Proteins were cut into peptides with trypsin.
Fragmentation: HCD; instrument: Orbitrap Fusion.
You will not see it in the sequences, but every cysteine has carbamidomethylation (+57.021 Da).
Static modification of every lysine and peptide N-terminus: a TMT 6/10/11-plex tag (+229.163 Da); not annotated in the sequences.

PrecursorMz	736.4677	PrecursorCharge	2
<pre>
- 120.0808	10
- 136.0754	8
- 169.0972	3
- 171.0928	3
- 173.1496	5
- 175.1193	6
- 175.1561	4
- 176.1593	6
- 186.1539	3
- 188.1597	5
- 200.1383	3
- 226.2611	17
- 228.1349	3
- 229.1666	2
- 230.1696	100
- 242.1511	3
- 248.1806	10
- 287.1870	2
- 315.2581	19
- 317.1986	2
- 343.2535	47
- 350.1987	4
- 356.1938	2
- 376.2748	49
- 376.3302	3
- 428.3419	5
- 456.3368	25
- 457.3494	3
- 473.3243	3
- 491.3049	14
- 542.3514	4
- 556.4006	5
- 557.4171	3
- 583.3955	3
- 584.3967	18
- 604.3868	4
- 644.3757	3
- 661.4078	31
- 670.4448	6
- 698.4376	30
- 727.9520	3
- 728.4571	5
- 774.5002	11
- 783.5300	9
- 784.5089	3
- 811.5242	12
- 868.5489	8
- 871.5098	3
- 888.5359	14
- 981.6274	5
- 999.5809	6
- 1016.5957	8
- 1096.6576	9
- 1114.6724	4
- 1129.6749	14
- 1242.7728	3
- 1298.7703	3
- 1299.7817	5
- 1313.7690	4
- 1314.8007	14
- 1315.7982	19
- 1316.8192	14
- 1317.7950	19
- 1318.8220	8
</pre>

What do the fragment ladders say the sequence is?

In neutral form, the 2+ precursor at m/z 736.4677 has a mass of 1470.921 Da.

y-ion ladder, read starting at the C-terminus, from H2O plus a proton (19.018):
y1 376.2748: +357.2570 = K(+229.16)
y2 491.3049: +115.0301 = D
y3 604.3868: +113.0819 = L/I
y4 661.4078: +57.0210 = G
y5 774.5002: +113.0924 = L/I
y6 888.5359: +114.0357 = N
y7 1016.5957: +128.0598 = Q
y8 1129.6749: +113.0792 = L/I
MH+ minus the last y ion: 342.25 = L/I with the terminal +229.16

Start at 1.007 (a proton) and follow the b series from the N-terminus:
b1 343.2535: +342.2462 = L/I with the terminal +229.16
b2 456.3368: +113.0833 = L/I
b3 584.3967: +128.0599 = Q
b4 698.4376: +114.0409 = N
b5 811.5242: +113.0866 = L/I
b6 868.5489: +57.0247 = G
b7 981.6274: +113.0785 = L/I
b8 1096.6576: +115.0302 = D
Last b ion to whole peptide (MH+, less water): 357.26 = K(+229.16)

This spectrum was matched to LLQNIGIDK, which has a computed mass of 1470.918 Da. Caveat: nothing in these steps tells L from I.

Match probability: 0.99
Peak annotations: 376.2748: y(1) +K, 491.3049: y(2) +D, 604.3868: y(3) +I, 661.4078: y(4) +G, 774.5002: y(5) +I, 888.5359: y(6) +N, 1016.5957: y(7) +Q, 1129.6749: y(8) +L, 343.2535: b(1) +L, 456.3368: b(2) +L, 584.3967: b(3) +Q, 698.4376: b(4) +N, 811.5242: b(5) +I, 868.5489: b(6) +G, 981.6274: b(7) +I, 1096.6576: b(8) +D, 644.3757: y(4)-NH3, 871.5098: y(6)-NH3, 999.5809: y(7)-NH3, 315.2581: a(1), 428.3419: a(2), 556.4006: a(3), 670.4448: a(4), 783.5300: a(5), 727.9520: p-NH3²⁺, 200.1383: int NI-CO, 228.1349: int NI, 242.1511: int LQ, 356.1938: int LQN, 230.1696: whole tag, 728.4571: p-NH3²⁺ 13C